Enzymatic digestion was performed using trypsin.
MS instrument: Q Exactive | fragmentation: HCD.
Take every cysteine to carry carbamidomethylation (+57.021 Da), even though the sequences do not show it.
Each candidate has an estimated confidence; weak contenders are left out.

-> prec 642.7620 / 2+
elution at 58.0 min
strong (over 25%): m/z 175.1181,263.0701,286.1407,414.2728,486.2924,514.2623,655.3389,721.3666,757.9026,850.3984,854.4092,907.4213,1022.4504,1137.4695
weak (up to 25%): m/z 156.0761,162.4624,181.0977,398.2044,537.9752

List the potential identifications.
M(+15.99)DDGENEGFVR (prob. 99%)

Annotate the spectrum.
  175.1181 y1
  263.0701 b2
  721.3666 y6
  850.3984 y7
  907.4213 y8
  1022.4504 y9
  1137.4695 y10